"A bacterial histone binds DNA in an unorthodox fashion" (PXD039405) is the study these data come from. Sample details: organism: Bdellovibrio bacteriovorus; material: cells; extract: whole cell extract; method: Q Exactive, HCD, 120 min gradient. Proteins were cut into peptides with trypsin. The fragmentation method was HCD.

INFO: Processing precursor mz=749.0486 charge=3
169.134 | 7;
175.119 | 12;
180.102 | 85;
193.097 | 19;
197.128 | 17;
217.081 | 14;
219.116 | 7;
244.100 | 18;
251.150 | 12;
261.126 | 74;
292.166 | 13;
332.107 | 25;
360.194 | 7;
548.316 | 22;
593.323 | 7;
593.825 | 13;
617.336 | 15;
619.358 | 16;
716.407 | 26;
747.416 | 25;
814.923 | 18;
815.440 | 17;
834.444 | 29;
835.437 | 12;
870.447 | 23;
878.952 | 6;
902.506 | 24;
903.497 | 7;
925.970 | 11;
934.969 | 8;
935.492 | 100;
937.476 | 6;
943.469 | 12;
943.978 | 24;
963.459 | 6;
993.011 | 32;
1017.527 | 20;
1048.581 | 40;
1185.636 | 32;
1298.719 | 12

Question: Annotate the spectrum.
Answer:
ion	m/z
y1 +R	175.119
y4 +PYL	548.316
y5 +A	619.358
y7 +GA	747.416
y8 +S	834.444
y9 +T	935.492
y10 +I	1048.581
y11 +H	1185.636
y11++	593.323
y12 +L	1298.719
y16++	814.923
y17++ +Q	878.952
y18++ +E	943.469
y19++ +V	993.011
b2 +LM[Oxidation]	261.126
b3 +V	360.194
y17-NH3++	870.447
y18-NH3++	934.969
b2-CH4SO	197.128
internal LH	251.150
y18++ isotope	943.978

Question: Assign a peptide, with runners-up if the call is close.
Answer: LM[Oxidation]VEQGASDLHITSGAAPYLR
Confidence: 99%